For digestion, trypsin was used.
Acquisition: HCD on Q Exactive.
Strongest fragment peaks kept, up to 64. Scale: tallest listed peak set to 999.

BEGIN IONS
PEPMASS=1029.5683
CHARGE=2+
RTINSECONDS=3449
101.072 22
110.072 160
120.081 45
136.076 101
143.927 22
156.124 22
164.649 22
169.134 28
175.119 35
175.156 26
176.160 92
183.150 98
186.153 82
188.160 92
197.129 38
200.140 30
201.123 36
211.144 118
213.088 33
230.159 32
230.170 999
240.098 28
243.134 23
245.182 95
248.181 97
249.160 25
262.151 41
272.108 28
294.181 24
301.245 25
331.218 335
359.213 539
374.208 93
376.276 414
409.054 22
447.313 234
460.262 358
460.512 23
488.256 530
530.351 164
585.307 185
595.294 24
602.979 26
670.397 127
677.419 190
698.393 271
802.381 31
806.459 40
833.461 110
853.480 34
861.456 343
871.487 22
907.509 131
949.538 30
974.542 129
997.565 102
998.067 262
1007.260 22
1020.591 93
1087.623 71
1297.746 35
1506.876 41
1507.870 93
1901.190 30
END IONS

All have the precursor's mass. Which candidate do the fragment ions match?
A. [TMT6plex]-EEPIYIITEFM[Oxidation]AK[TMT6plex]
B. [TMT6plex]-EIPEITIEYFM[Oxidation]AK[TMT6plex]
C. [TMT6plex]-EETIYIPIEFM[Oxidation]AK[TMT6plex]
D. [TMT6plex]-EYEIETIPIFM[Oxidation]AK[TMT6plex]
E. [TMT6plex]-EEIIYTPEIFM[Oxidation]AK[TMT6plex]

Answer: A, [TMT6plex]-EEPIYIITEFM[Oxidation]AK[TMT6plex].

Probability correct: 0.99
Peak labels:
| m/z | ion |
|---|---|
| 230.170 | tag ion |
| 359.213 | b_1 |
| 488.256 | b_2 |
| 376.276 | y_1 |
| 460.262 | a_2 |
| 861.456 | b_5 |
| 331.218 | a_1 |
| 698.393 | b_4 |
| 447.313 | y_2 |
| 677.419 | y_4-CH4SO |
| 585.307 | b_3 |
| 530.351 | y_3-CH4SO |
| 907.509 | y_6-CH4SO |
| 974.542 | b_6 |
| 670.397 | a_4 |
| 211.144 | PI internal |
| 833.461 | a_5 |
| 997.565 | parent-CH4SO^2 |
| 136.076 | imm. Y |
| 183.150 | PI-CO internal |
| 374.208 | PIY internal |
| 1020.591 | y_7-CH4SO |
| 1087.623 | b_7 |
| 120.081 | imm. F |
| 1506.876 | y_11-CH4SO |
| 806.459 | y_5-CH4SO |